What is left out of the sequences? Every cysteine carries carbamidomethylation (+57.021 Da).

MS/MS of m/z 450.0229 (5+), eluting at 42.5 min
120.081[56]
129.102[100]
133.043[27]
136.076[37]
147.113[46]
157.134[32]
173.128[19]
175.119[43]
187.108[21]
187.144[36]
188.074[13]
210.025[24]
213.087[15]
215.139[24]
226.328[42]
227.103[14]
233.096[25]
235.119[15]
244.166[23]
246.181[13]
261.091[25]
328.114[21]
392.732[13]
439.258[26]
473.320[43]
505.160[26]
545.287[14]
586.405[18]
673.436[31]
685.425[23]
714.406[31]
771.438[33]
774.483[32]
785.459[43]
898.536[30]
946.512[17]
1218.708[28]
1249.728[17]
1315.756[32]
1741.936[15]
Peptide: MEEDPDDVPHGHITSLAVKR 0.90
Theoretical neutral mass: 2245.0797 Da
Precursor error: -0.7 ppm
Explained intensity: 32%
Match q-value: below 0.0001
Order not fixed by the main ion series: M1-E2, E3-D4, P5-V8, H10-I13, A17-K19
Annotated peaks: 175.119 -> y1; 233.096 -> a2; 261.091 -> b2; 328.114 -> DPD internal; 439.258 -> y12^3; 473.320 -> y4; 505.160 -> b4; 586.405 -> y5; 673.436 -> y6; 774.483 -> y7; 1218.708 -> y11; 1315.756 -> y12; 1741.936 -> y16

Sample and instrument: The biological source of the sample is Rattus norvegicus. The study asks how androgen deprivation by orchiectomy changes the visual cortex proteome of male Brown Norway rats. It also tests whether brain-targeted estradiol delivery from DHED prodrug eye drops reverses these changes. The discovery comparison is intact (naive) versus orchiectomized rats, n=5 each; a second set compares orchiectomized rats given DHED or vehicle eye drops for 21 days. Visual cortex homogenized in 8 M urea, reduced, alkylated, trypsin digested, C18 cleanup; nanoLC on PepMap Neo C18 with Orbitrap Exploris 480, positive mode, DDA (90 min gradient) and DIA (60 min, variable 8 m/z windows). Sample conditions: strain: Brown Norway; material: visual cortex; treatment: orchiectomy. Peptides were produced with trypsin as the protease. These spectra were measured on Orbitrap Exploris 480.